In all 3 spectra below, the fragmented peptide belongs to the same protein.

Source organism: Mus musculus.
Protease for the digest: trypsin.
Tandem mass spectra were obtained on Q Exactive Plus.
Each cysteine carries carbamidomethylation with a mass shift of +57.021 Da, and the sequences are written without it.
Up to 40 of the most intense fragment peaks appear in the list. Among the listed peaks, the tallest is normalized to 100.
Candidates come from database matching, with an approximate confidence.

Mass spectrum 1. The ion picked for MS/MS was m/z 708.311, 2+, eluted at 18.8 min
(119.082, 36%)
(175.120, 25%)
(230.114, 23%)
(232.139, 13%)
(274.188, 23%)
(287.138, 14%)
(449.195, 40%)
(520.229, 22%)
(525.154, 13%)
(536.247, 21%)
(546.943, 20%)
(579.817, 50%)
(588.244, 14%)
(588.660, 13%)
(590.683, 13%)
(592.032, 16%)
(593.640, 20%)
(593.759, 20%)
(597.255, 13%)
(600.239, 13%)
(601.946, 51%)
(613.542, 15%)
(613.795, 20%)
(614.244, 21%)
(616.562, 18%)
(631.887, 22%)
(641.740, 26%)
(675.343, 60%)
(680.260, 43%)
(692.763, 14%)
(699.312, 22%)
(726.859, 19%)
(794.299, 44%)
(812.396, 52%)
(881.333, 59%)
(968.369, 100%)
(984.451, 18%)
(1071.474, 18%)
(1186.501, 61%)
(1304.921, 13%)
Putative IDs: {"TQDSGDHGSQEVR": "99%"}
Fragment ions:
y1	175.120
b2	230.114
y2	274.188
y10++	536.247
y11++	593.759
y6	675.343
precursor-H2O++	699.312
y7	812.396
y9	984.451
y10	1071.474
y11	1186.501
Probable second peptide in the scan: EASCSSNCAGCGR, 2+, precursor 708.26. Ions: y2 232.139, y4 449.195, y5 520.229, y6 680.260, y7 794.299, y8 881.333, y9 968.369

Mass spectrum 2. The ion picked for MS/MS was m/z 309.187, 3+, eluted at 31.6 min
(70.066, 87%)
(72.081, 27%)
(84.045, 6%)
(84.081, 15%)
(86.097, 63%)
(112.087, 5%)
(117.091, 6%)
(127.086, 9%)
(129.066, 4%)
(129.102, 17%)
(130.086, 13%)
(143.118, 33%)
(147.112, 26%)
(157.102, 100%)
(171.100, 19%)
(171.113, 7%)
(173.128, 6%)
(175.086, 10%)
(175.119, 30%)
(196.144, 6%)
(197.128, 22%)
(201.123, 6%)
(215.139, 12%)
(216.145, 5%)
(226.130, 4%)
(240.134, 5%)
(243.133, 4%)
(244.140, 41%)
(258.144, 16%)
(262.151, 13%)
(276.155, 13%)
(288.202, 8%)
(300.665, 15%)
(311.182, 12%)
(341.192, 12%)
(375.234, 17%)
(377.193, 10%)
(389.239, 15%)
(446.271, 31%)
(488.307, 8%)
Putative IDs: {"RSPPVLEK": "99%"}
Fragment ions:
imm P	70.066
imm V	72.081
imm E-H2O	84.045
imm K-NH3	84.081
imm L/I	86.097
imm R-NH3	112.087
y1-H2O	129.102
y1-NH3	130.086
y1	147.112
b3++	171.100
internal-PV	197.128
internal-LE-CO	215.139
a2	216.145
b2-H2O	226.130
internal-LE	243.133
b2	244.140
y2-H2O	258.144
y2	276.155
b3	341.192
y3	389.239
y4	488.307

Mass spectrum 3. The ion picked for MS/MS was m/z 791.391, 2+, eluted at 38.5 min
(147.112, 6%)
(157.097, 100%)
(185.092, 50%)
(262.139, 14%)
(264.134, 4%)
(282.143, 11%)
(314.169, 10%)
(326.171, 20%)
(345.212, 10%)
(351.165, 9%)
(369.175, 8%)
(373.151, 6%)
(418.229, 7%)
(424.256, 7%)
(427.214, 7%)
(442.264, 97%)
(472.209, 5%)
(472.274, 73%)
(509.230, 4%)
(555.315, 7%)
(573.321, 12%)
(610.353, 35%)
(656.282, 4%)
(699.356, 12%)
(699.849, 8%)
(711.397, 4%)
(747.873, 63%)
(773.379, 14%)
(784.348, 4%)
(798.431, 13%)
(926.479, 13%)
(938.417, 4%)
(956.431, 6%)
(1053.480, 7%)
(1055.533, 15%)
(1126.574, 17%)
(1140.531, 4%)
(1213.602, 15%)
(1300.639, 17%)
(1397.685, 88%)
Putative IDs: {"SPPSSAEQSTPAPPTK": "99%"}
Fragment ions:
y1	147.112
a2	157.097
b2	185.092
b3-H2O	264.134
b3	282.143
y3	345.212
b4-H2O	351.165
b4	369.175
y4-H2O	424.256
y4	442.264
b6-H2O	509.230
y6	610.353
b7	656.282
y14++	699.356
y7	711.397
y15++	747.873
b8	784.348
y8	798.431
y9	926.479
y10	1055.533
y11	1126.574
y12	1213.602
y13	1300.639
y14	1397.685

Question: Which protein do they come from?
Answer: Ladinin-1 (Lad1, P57016).

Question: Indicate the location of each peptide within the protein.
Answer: RSPPVLEK (258-265), SPPSSAEQSTPAPPTK (328-343), TQDSGDHGSQEVR (493-505).

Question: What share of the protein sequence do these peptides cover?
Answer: 37 of 528 residues (7%).